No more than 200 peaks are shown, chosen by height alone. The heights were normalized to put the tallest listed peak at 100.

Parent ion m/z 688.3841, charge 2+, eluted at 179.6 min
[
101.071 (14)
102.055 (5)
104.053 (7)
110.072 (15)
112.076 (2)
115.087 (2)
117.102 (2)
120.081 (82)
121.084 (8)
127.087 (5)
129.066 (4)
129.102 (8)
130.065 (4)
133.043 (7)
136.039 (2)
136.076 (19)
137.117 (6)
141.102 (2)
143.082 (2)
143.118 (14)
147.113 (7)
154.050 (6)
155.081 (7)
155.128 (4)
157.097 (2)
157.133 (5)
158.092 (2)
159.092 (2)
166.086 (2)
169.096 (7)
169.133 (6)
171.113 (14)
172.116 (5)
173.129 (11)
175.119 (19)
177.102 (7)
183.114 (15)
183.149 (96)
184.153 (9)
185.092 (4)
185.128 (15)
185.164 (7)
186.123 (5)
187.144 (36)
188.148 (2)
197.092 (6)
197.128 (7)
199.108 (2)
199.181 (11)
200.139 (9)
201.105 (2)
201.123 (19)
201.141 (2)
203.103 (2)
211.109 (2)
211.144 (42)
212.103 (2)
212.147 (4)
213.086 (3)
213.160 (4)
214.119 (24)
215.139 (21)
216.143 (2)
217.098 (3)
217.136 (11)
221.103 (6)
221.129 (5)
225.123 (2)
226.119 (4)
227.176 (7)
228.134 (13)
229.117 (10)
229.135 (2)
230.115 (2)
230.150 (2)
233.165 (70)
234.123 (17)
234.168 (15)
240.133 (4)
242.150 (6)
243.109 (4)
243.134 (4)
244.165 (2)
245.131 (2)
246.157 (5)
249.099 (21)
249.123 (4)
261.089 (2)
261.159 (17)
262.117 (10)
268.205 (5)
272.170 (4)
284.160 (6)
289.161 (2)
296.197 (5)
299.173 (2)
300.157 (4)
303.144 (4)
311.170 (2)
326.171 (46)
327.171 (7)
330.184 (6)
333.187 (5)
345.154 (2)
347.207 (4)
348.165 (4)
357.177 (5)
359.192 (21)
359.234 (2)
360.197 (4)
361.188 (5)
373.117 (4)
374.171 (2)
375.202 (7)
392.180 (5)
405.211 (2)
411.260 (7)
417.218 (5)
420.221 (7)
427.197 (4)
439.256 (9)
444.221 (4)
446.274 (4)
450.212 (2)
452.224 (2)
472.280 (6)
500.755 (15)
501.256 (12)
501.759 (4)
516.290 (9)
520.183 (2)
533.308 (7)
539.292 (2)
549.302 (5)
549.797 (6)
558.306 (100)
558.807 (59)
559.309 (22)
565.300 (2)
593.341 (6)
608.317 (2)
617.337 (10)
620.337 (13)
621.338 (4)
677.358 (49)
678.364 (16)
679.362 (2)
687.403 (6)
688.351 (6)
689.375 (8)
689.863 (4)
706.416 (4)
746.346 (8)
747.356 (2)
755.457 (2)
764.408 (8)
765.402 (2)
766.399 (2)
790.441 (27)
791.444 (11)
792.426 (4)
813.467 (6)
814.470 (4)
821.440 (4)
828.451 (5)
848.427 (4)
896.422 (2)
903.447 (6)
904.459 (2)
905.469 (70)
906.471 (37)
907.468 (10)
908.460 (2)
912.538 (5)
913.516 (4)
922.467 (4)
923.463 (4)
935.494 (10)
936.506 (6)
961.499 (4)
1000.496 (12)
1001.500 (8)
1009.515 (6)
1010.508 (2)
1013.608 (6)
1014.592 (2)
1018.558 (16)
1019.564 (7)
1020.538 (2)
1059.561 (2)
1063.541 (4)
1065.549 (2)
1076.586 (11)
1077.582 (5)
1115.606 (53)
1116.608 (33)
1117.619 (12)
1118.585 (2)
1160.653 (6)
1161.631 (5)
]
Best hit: FIPIDLGSLSSAR
Reliability: confident, 99%
Other candidates: none found
PTMs: none
Formula: C62H102N16O19
Mass error: +2.1 ppm
Protein's organism: Homo sapiens
Order taken from the database: F1-I2
Peak annotations:
F immonium: 120.081
F immonium iso1: 121.084
y(1)-17: 158.092
y(1): 175.119
a(2): 233.165
a(2) iso1: 234.168
y(2): 246.157
b(2): 261.159
PID internal: 326.171
y(3): 333.187
LSSA internal: 359.192
LSSA internal iso1: 360.197
y(4): 420.221
IPID internal: 439.256
y(5): 533.308
y(11)-18^2: 549.302
y(11)-17^2: 549.797
y(11)^2: 558.306
y(11)^2 iso1: 558.807
y(11)^2 iso2: 559.309
y(6): 620.337
y(6) iso1: 621.338
y(7): 677.358
y(7) iso1: 678.364
y(7) iso2: 679.362
y(8): 790.441
y(8) iso1: 791.444
y(9): 905.469
y(9) iso1: 906.471
y(9) iso2: 907.468
y(10): 1018.558
y(10) iso1: 1019.564
y(11): 1115.606
y(11) iso1: 1116.608
y(11) iso2: 1117.619

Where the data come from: Sample species: Homo sapiens. The study characterizes the proteome of gland-confined prostate tumors and adjacent non-malignant prostate tissue from formalin-fixed paraffin-embedded radical prostatectomy specimens. Tissue lysates were quantified against a Super-SILAC spike-in standard and fractionated by strong anion exchange; this part holds fractions from four specimens. The sample: material: prostate tissue (FFPE); method: Super-SILAC spike-in, Q Exactive; extract: whole cell protein extract, FASP, SAX fractionated. Fragmentation by HCD.